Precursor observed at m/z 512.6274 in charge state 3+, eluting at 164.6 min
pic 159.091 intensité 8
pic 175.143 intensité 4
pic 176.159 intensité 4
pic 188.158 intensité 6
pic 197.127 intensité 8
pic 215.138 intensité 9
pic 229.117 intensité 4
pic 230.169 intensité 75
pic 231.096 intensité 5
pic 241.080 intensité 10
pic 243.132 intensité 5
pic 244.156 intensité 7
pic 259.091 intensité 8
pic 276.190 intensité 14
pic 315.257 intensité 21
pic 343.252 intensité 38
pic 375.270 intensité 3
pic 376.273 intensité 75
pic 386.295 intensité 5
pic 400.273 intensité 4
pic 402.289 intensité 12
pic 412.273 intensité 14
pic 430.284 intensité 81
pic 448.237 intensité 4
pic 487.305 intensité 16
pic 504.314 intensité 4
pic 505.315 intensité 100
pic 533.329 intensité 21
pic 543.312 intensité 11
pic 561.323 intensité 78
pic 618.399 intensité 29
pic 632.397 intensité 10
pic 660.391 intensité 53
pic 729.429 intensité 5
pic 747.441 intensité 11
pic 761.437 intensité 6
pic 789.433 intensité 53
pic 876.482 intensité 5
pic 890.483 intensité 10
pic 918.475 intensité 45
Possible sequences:
1. (+229.16)-ISMVEELEK(+229.16)	very high, 99%
Precursor error: -5.1 ppm
Share of listed intensity explained: 93%
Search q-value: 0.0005
Peak assignments: 215.138: EL-CO internal | 229.117: VE internal | 230.169: cleaved tag | 231.096: EE-CO internal | 241.080: EE-H2O internal | 243.132: EL internal | 244.156: y2-H2O^2+ | 259.091: EE internal | 315.257: a1 | 343.252: b1 | 376.273: y1 | 402.289: a2 | 412.273: b2-H2O | 430.284: b2 | 487.305: y2-H2O | 505.315: y2 | 533.329: a3 | 543.312: b3-H2O | 561.323: b3 | 618.399: y3 | 632.397: a4 | 660.391: b4 | 729.429: y4-H2O | 747.441: y4 | 761.437: a5 | 789.433: b5 | 876.482: y5 | 890.483: a6 | 918.475: b6

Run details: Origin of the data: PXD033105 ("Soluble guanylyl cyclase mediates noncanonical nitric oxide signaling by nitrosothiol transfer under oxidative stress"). The study covers Mus musculus and Rattus norvegicus. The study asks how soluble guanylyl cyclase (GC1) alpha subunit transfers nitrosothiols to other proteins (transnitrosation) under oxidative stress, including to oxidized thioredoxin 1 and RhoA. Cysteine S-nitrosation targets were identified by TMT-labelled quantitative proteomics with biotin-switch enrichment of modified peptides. Proteins were proteolysed with trypsin. What were the spectra measured on? Q Exactive HF.